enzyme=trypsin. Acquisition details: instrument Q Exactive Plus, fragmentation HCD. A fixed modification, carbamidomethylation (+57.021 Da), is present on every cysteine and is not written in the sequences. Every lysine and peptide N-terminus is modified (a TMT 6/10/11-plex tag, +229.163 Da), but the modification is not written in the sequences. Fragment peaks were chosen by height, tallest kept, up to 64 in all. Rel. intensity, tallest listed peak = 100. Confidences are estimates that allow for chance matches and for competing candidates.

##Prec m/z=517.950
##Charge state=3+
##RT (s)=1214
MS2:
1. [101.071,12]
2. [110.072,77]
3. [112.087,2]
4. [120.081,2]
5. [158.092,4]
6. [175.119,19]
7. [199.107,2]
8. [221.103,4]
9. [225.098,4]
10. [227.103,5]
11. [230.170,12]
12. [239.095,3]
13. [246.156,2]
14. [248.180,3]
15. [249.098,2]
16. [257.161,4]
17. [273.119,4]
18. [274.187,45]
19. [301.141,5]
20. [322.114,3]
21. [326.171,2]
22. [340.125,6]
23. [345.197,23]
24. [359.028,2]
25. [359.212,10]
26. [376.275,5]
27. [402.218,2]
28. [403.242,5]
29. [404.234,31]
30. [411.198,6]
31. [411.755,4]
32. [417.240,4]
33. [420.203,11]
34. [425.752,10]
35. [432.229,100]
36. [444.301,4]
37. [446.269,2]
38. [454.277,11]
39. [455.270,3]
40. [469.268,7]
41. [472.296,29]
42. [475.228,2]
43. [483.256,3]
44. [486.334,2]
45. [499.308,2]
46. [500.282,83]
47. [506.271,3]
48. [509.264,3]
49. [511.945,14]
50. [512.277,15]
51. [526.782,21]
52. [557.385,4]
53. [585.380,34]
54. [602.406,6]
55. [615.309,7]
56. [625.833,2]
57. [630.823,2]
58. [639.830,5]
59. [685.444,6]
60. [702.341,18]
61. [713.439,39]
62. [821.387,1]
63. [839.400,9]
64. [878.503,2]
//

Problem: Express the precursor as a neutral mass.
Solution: It comes to 1550.828 Da, via (m/z − 1.00728) × 3.

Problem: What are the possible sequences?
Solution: ELLQHSDPEVR
Reliability: 99%

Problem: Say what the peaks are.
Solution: immonium Q at 101.071 | immonium H at 110.072 | immonium R-NH3 at 112.087 | y1-NH3 at 158.092 | y1 at 175.119 | PE-CO internal at 199.107 | HS internal at 225.098 | PE internal at 227.103 | intact tag at 230.170 | y2-NH3 at 257.161 | y2 at 274.187 | HSD-H2O internal at 322.114 | PEV internal at 326.171 | HSD internal at 340.125 | b1 at 359.212 | y7-H2O++ at 411.198 | b5-NH3++ at 417.240 | y7++ at 420.203 | b5++ at 425.752 | a2 at 444.301 | b6++ at 469.268 | b2 at 472.296 | y8-H2O++ at 475.228 | y4-NH3 at 483.256 | y4 at 500.282 | prec-H2O+++ at 511.945 | prec-NH3+++ at 512.277 | b7++ at 526.782 | a3 at 557.385 | b3 at 585.380 | y5 at 615.309 | b9-H2O++ at 630.823 | b9++ at 639.830 | a4 at 685.444 | y6 at 702.341 | b4 at 713.439 | y7-H2O at 821.387 | y7 at 839.400

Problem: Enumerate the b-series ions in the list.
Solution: b1, b2, b3, b4, b5, b6, b7 and b9.

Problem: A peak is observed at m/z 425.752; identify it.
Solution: At m/z 425.752 the ion is b5++, which denotes the first 5 residues (ELLQH), charge 2+.

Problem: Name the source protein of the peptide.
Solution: Oligoendopeptidase F (E8L03_06265, A0ABX6ND75), residues 198 to 208 (not unique: other genes encoding it, 1).